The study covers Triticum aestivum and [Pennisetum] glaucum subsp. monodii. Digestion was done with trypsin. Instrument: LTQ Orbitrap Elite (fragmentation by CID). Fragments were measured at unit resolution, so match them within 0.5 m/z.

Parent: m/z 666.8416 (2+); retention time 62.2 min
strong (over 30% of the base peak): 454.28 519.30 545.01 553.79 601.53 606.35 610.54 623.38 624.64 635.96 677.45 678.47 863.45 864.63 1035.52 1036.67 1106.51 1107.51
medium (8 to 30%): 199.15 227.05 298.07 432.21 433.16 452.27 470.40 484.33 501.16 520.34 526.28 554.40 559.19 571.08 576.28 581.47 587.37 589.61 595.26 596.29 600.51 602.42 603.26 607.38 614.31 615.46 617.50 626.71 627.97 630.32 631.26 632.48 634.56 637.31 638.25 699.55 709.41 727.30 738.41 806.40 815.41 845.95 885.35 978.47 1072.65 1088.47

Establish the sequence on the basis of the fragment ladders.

The precursor's neutral mass is 1331.669 Da, given m/z 666.8416 and charge 2+.

y ions: C-terminus first, starting mass water plus a proton (19.018):
y(n) 519.30: +500.28 = a stretch of undetermined residues
y(n) 606.35: +87.05 = S
y(n) 677.45: +71.10 = A
y(n) 806.40: +128.95 = E
y(n) 863.45: +57.05 = G
y(n) 978.47: +115.02 = D
y(n) 1035.52: +57.05 = G
y(n) 1106.51: +70.99 = A
Final y -> MH+: 226.17 = a mass that would fit E + P, or L/I + L/I

For the b series, read from the N-terminus and start from a proton (1.007):
b2 227.05: +226.04 = a mass that would fit E + P, or L/I + L/I
b(n) 470.40: +243.35 = a mass that would fit D + K/Q, or E + N, or G + W, or R + S
b(n) 727.30: +256.90 = a mass that would fit A + W, or E + K/Q, or R + T

Reading, N- to C-terminus: [226.04]AGDGEAS[500.28] (unresolved stretches are given as masses).

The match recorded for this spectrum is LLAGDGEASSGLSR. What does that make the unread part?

LL accounts for the 226.04 gap (calc. 226.168).
SGLSR accounts for the 500.28 gap (calc. 500.271).
Its calculated mass is 1331.668 Da, and the precursor gives 1331.669.

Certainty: high, 99%
Fragment ions:
y9 863.45
y12 1106.51
y7 677.45
y6 606.35
y12++ 553.79
y11 1035.52
y5 519.30
y12 isotope 1107.51
y13++ 610.54
y7 isotope 678.47
y9 isotope 864.63
y11 isotope 1036.67
y8 806.40
y4 or y9++ 432.21
y6 isotope 607.38
b2 227.05
b5 470.40
y12-H2O 1088.47
b5-H2O 452.27
y5 isotope 520.34
b8 727.30
y10 978.47
a2 199.15
b8-H2O 709.41